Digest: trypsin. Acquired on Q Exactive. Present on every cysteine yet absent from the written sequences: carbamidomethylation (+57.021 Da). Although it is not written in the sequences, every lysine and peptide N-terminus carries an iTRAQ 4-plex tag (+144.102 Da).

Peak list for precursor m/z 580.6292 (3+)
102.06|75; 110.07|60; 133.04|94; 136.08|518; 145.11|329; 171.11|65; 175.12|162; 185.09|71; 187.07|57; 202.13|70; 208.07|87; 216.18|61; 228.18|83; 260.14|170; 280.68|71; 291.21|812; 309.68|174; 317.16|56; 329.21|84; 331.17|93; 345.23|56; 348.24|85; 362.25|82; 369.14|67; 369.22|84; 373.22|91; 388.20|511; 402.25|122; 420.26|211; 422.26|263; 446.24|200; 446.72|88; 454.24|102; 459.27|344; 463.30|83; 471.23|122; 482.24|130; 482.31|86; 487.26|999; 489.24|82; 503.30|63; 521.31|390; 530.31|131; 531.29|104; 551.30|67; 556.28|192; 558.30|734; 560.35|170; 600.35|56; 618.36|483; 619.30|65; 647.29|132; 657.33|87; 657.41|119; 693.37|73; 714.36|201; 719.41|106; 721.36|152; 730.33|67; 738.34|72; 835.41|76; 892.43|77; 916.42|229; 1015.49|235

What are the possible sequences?
DINAYNGETPTEK (almost certain)

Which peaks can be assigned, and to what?
291.21 [y1], 420.26 [y2], 521.31 [y3], 618.36 [y4], 309.68 [y4^2+], 719.41 [y5], 260.14 [b1], 373.22 [b2], 487.26 [b3], 558.30 [b4], 721.36 [b5], 835.41 [b6], 892.43 [b7], 402.25 [y2-H2O], 503.30 [y3-H2O], 600.35 [y4-H2O], 345.23 [a2], 459.27 [a3], 530.31 [a4], 693.37 [a5], 187.07 [GE internal], 102.06 [Imm-E], 136.08 [Imm-Y], 145.11 [whole tag]

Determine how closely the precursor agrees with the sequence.
The calculated value is m/z 580.6279, and the resulting error is +2.3 ppm.